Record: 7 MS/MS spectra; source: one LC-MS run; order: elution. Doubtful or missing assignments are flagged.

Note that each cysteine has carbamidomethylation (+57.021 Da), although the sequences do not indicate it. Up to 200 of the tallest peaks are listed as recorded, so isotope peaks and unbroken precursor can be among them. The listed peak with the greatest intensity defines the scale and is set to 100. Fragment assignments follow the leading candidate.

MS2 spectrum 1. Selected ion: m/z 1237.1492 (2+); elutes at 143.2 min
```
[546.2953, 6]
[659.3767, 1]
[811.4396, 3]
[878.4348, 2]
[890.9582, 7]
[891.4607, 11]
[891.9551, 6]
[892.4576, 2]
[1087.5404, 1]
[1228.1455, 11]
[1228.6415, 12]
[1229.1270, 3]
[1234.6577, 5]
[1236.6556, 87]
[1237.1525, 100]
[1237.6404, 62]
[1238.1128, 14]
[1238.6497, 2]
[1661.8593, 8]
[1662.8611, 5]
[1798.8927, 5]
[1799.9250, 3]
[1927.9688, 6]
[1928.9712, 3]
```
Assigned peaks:
y5 546.2953
y6 +I 659.3767
y11 1234.6577
y15 1661.8593
y16 +H 1798.8927
y17 +E 1927.9688
y19++ +FV 1087.5404
b7 811.4396
y16-H2O++ 890.9582
y16-NH3++ 891.4607
precursor-NH3++ 1228.1455
y16-NH3++ M+1 891.9551
y16-NH3++ M+2 892.4576
precursor-NH3++ M+1 1228.6415
y15 M+1 1662.8611
y17 M+1 1928.9712
Best candidate: GKLFVEHGQEIYNGQIIGLNSR at M+1 70% / other 30%

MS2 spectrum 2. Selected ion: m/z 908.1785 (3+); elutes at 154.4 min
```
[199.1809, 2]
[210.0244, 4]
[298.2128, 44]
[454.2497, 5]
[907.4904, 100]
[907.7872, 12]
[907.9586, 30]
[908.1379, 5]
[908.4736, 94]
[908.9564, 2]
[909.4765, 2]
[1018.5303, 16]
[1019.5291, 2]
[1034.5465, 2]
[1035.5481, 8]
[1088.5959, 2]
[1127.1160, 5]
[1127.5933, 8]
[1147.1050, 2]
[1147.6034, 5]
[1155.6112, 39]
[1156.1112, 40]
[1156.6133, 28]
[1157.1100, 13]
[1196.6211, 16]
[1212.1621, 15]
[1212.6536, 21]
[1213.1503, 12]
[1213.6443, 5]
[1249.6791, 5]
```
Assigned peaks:
y8++ 454.2497
y9 +Q 1035.5481
y11 +TI 1249.6791
y19++ 1034.5465
y21++ +GQ 1127.1160
y22++ +G 1155.6112
y23++ +I 1212.1621
b3 +ALI 298.2128
y9-NH3 1018.5303
y22-NH3++ 1147.1050
y9-NH3 M+1 1019.5291
y22-NH3++ M+1 1147.6034
y22++ M+1 1156.1112
y22++ M+2 1156.6133
y22++ M+3 1157.1100
y23++ M+1 1212.6536
y23++ M+2 1213.1503
y23++ M+3 1213.6443
Best candidate: ALIIGGQTFGKGTVQTIQPLNHGELK at M+2 90%
Modified residues: none
Matched intensity: 49%
Bond coverage: 7 of 25

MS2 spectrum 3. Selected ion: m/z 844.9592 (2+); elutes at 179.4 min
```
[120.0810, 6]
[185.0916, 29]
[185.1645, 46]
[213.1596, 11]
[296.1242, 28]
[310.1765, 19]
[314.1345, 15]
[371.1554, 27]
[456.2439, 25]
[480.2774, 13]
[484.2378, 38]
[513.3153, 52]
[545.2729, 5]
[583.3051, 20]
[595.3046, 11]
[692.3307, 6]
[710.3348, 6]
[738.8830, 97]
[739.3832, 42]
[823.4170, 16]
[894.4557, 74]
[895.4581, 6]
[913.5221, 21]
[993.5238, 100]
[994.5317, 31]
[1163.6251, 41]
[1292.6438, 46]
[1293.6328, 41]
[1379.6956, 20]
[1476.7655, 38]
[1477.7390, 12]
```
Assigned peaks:
y2 +YK 310.1765
y4 +GI 480.2774
y5 +N[Deamidated] 595.3046
y6 +D 710.3348
y7 +L 823.4170
y8 +A 894.4557
y9 +V 993.5238
y11 +GI 1163.6251
y13 +SE 1379.6956
y14 +P 1476.7655
y14++ 738.8830
b2 +VL 213.1596
b6 583.3051
y6-H2O 692.3307
a2 185.1645
internal PS 185.0916
internal PSE-H2O 296.1242
internal PSE 314.1345
internal PSEG 371.1554
internal PSEGI 484.2378
y14++ M+1 739.3832
y8 M+1 895.4581
y9 M+1 994.5317
Best candidate: VLPSEGIVALDN[Deamidated]GIYK 99%
Modified residues: deamidation on N12
Matched intensity: 78%
Bond coverage: 11 of 15

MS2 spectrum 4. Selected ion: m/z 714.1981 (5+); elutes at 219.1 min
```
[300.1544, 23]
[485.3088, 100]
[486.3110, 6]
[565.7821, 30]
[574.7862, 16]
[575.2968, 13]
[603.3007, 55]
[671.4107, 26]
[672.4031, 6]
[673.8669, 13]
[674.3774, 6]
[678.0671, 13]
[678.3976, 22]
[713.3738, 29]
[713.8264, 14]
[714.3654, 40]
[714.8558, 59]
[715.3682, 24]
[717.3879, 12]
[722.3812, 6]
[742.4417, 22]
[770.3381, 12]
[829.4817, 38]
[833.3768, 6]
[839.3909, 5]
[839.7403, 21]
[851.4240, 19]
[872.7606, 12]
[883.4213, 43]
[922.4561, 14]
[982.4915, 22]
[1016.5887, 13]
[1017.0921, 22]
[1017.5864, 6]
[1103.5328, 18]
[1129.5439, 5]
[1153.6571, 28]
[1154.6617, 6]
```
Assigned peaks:
y4 485.3088
y6 +SV 671.4107
y7 +A 742.4417
y8 +S 829.4817
y11 +PNI 1153.6571
y19++ 1016.5887
y19+++ 678.0671
b11++ 574.7862
b8-NH3 833.3768
b11-H2O++ 565.7821
internal ELG 300.1544
y4 M+1 486.3110
y19+++ M+1 678.3976
y19++ M+1 1017.0921
y19++ M+2 1017.5864
y11 M+1 1154.6617
Best candidate: QVGDHLAELGQLATTPEANIIKLPNISASVPQLK at M+1 60% / other 40%

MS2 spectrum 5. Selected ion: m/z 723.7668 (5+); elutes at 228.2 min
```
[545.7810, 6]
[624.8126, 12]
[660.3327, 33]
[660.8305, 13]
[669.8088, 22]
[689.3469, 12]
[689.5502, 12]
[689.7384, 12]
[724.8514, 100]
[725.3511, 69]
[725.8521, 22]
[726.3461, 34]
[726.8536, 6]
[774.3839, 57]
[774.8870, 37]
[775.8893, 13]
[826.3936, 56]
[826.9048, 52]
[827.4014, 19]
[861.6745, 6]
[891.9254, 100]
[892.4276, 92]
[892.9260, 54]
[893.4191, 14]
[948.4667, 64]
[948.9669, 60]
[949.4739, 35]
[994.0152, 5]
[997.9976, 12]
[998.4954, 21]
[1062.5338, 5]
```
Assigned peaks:
y12++ 669.8088
y15++ +TVL 826.3936
y16++ +M 891.9254
y17++ +I 948.4667
y18++ +V 997.9976
y19++ +E 1062.5338
y32^5 689.3469
y32^5 M+1 689.5502
y16++ M+1 892.4276
y16++ M+2 892.9260
y17++ M+1 948.9669
y17++ M+2 949.4739
y18++ M+1 998.4954
Best candidate: GIPVDVHKEEGVSAAEVIMTVLHAGGKFDDNSYK at M+2 60% / other 40%

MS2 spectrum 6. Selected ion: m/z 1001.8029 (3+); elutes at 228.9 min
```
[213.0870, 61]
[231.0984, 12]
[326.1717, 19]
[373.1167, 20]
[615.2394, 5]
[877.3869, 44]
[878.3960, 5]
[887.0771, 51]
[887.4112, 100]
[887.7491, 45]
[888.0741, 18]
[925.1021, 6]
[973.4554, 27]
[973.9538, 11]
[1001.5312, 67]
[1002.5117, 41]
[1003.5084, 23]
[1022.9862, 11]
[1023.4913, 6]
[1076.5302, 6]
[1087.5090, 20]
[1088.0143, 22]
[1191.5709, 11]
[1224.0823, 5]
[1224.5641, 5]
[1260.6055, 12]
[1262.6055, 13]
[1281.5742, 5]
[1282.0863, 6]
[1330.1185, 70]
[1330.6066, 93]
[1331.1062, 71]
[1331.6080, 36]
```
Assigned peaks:
y10 1076.5302
y11 +D 1191.5709
y12 +A 1262.6055
y16++ 887.4112
y18++ +TA 973.4554
y19++ +V 1022.9862
y20++ +E 1087.5090
y22++ +CL 1224.0823
y23++ +D 1281.5742
y24++ +P 1330.1185
y24+++ 887.0771
b2 +ET 231.0984
b2-H2O 213.0870
b3-H2O 326.1717
internal PDC 373.1167
internal PDCLE 615.2394
y18++ M+1 973.9538
y19++ M+1 1023.4913
y20++ M+1 1088.0143
y23++ M+1 1282.0863
Best candidate: ETLPDCLEVTAWTSHADGSVDEIMGLR at M+1 90%
Modified residues: only the fixed ones
Matched intensity: 51%
Bond coverage: 11 of 26

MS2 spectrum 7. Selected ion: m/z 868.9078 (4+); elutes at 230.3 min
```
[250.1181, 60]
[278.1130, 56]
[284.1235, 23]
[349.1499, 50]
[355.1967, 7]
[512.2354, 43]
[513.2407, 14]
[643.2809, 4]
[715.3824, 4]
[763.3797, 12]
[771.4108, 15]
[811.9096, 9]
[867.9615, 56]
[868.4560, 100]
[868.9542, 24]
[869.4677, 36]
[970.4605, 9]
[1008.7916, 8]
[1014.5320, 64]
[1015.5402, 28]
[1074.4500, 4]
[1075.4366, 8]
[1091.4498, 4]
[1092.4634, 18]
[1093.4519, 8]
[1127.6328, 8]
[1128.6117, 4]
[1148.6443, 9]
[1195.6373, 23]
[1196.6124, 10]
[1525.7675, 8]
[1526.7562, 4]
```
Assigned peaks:
y6 771.4108
y9 +GSV 1014.5320
y10 +I 1127.6328
y14 1525.7675
y14++ 763.3797
y17++ +WNN 970.4605
b2 +NY 278.1130
b3 +A 349.1499
a2 250.1181
internal PDDAI 512.2354
internal PDDAI M+1 513.2407
y9 M+1 1015.5402
Best candidate: NYAVDFDGDGHINIWNNPDDAIGSVASYFKR at M+2 55% / other 45%

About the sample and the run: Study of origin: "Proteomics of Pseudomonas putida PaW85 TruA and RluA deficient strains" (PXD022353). Origin (species): Pseudomonas putida KT2440. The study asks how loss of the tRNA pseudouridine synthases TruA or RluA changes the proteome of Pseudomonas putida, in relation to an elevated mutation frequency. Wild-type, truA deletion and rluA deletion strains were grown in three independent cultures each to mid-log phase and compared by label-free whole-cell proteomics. The sample: strain: PaW85 (KT2440 isogenic); material: whole cells; genotype: rluA deletion; medium: M9 glucose + casamino acids; time: mid-log phase. Proteins were cut into peptides with trypsin. The mass spectrometer used for acquisition was LTQ Orbitrap XL.